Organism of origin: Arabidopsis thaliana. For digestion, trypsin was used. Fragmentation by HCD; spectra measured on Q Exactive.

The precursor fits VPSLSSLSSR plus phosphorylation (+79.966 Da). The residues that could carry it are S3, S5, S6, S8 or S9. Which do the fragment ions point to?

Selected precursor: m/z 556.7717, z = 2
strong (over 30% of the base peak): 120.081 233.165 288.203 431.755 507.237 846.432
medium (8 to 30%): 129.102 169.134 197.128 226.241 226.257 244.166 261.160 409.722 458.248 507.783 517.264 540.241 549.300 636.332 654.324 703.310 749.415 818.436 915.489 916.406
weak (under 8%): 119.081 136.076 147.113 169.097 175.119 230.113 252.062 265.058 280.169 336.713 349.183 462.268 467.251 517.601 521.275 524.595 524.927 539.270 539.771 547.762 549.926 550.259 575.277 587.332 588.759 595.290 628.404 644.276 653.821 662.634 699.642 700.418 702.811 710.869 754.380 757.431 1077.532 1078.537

So it is S3: VPS[Phospho]LSSLSSR. y6 at 636.332 and y7 at 749.415 can be explained by S3 but not by S5. A fit to y5 at 549.300, y6 at 636.332 and y7 at 749.415 is obtained with S3 and not with S6. The observation of y5 at 549.300, y6 at 636.332 and y7 at 749.415 is consistent with S3 and inconsistent with S8.

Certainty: confident
Interpreted peaks:
a2: 169.134
y1: 175.119
b2: 197.128
y3: 349.183
y8-98^2: 409.722
y9-98^2: 458.248
y4: 462.268
y9^2: 507.237
precursor-98^2: 507.783
precursor-18^2: 547.762
y5: 549.300
y6: 636.332
y7: 749.415
y8-98: 818.436
y9-98: 915.489
y8: 916.406